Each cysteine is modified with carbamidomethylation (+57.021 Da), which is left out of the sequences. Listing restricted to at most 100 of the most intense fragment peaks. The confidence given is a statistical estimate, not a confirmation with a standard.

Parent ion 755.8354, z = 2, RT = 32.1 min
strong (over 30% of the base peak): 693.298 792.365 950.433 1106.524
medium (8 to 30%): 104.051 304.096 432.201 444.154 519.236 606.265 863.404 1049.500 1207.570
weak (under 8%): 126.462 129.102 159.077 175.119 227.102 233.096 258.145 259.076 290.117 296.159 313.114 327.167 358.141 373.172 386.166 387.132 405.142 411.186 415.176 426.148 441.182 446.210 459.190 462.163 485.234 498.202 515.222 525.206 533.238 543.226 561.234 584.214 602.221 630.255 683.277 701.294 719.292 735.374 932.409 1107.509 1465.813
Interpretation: DGMTGVSAVSSSPCR
Conf.: 99%
Mods: only the fixed ones | Theoretical neutral mass: 1509.6552 Da | Precursor error: +0.7 ppm | Bond coverage: 11 of 14 | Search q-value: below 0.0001 | Protein's organism: Sordaria macrospora | Measured neutral mass: 1509.656 Da
Interpreted peaks: imm M = 104.05; TG internal = 159.08; y1 = 175.12; MT internal = 233.10; TGV internal = 258.15; GMT internal = 290.12; b3 = 304.10; b4-18 = 387.13; b4 = 405.14; y3-17 = 415.18; y3 = 432.20; b5-18 = 444.15; b5 = 462.16; y4 = 519.24; a6 = 533.24; b6-18 = 543.23; b6 = 561.23; y5 = 606.27; b7-18 = 630.26; y6 = 693.30; b8-18 = 701.29; y7 = 792.37; y8 = 863.40; y9 = 950.43; y10 = 1049.50; y11 = 1106.52; y12 = 1207.57

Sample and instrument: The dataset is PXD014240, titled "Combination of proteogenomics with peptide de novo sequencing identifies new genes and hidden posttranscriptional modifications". Sample organism: Sordaria macrospora. The sample: strain: R19027 (wild type); genotype: wild type; genome: PRJNA391581; material: mycelium; time: 7 days; medium: BMM liquid medium; method: trypsin digestion, pH 8. For digestion, trypsin was used.